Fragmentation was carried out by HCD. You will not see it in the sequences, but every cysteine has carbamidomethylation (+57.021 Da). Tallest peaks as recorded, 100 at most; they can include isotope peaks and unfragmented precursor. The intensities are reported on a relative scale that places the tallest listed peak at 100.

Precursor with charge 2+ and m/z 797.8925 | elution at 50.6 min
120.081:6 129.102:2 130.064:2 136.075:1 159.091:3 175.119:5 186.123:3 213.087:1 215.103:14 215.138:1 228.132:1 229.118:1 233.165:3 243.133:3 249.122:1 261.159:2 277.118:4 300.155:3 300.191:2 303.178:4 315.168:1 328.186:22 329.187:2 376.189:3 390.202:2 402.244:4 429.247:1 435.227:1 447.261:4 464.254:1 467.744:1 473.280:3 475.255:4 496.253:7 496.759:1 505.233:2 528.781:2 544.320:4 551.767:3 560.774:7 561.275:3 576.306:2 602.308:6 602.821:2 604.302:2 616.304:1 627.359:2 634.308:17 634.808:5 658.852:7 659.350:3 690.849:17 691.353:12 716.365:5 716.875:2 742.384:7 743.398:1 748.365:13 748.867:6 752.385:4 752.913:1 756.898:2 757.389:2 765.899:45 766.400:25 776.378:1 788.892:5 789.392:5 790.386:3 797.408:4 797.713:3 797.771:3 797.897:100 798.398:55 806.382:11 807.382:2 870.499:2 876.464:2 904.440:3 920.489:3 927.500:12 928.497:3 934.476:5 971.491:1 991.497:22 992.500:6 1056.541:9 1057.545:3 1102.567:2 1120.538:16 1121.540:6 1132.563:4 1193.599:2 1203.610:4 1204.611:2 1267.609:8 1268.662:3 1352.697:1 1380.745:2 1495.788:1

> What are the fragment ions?
175.119,y1
303.178,y2
402.244,y3
473.280,y4
544.320,y5
806.382,y7
934.476,y8
467.744,y8(2+)
991.497,y9
496.253,y9(2+)
1120.538,y10
560.774,y10(2+)
1267.609,y11
634.308,y11(2+)
690.849,y12(2+)
748.365,y13(2+)
215.103,b2
328.186,b3
475.255,b4
604.302,b5
904.440,b8
627.359,y6-64
742.384,y7-64
927.500,y9-64
464.254,y9-64(2+)
1056.541,y10-64
551.767,y10-18(2+)
1203.610,y11-64
602.308,y11-64(2+)
658.852,y12-64(2+)
716.365,y13-64(2+)
300.191,a3
447.261,a4
576.306,a5
765.899,p-64(2+)
788.892,p-18(2+)
797.897,p(2+)
186.123,int GK
228.132,int VQ
229.118,int DL
233.165,int LF-28
249.122,int FE-28
261.159,int LF
277.118,int FE
315.168,int EGK
376.189,int DLF
390.202,int LFE
505.233,int DLFE
120.081,immonium F
329.187,b3+i
496.759,y9(2+)+i
561.275,y10(2+)+i
634.808,y11(2+)+i
659.350,y12-64(2+)+i
691.353,y12(2+)+i
748.867,y13(2+)+i
766.400,p-64(2+)+i
789.392,p-18(2+)+i
798.398,p(2+)+i
807.382,y7+i
928.497,y9-64+i
992.500,y9+i
1057.545,y10-64+i
1121.540,y10+i
1204.611,y11-64+i

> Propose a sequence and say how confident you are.
VDLFEGKDM(ox)AAVQR (99%)

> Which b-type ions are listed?
b2, b3, b4, b5 and b8.